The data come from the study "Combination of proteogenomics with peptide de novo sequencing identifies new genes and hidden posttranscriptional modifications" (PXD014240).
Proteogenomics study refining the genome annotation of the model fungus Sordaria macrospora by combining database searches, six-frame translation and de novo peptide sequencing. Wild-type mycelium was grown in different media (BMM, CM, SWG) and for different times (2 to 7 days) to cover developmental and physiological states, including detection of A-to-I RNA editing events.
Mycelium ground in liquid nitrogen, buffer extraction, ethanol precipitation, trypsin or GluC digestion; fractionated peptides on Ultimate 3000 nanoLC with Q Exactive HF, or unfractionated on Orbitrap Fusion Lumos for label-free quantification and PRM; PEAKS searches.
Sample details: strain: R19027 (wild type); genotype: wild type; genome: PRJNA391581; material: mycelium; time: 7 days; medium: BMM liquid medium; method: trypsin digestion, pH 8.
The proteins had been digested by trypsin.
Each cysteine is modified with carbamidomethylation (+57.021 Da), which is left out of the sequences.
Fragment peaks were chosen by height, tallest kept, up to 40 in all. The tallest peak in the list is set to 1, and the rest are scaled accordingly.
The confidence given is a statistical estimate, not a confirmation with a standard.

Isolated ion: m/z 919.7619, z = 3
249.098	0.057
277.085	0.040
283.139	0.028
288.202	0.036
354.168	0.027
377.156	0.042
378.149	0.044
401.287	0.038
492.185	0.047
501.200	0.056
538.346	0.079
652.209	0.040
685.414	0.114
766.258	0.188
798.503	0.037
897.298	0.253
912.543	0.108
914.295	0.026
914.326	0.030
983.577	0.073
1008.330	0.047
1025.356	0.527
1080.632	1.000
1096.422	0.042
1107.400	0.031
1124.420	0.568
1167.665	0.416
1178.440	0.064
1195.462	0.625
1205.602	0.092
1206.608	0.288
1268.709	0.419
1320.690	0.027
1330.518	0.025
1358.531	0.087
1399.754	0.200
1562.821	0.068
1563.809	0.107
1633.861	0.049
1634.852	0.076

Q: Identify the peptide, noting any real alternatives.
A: {"[Gln->pyro-Glu]-QHQDCNMQVAYMTSPANLFHILR": "99%"}

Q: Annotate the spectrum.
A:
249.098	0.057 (b2)
277.085	0.040 (?)
283.139	0.028 (int. PAN)
288.202	0.036 (y2)
354.168	0.027 (?)
377.156	0.042 (b3)
378.149	0.044 (?)
401.287	0.038 (y3)
492.185	0.047 (b4)
501.200	0.056 (?)
538.346	0.079 (y4)
652.209	0.040 (b5)
685.414	0.114 (y5)
766.258	0.188 (b6)
798.503	0.037 (y6)
897.298	0.253 (b7)
912.543	0.108 (y7)
914.295	0.026 (?)
914.326	0.030 (?)
983.577	0.073 (y8)
1008.330	0.047 (b8-NH3)
1025.356	0.527 (b8)
1080.632	1.000 (y9)
1096.422	0.042 (a9)
1107.400	0.031 (b9-NH3)
1124.420	0.568 (b9)
1167.665	0.416 (y10)
1178.440	0.064 (b10-NH3)
1195.462	0.625 (b10)
1205.602	0.092 (?)
1206.608	0.288 (?)
1268.709	0.419 (y11)
1320.690	0.027 (?)
1330.518	0.025 (?)
1358.531	0.087 (b11)
1399.754	0.200 (y12)
1562.821	0.068 (y13)
1563.809	0.107 (?)
1633.861	0.049 (y14)
1634.852	0.076 (y14 isotope)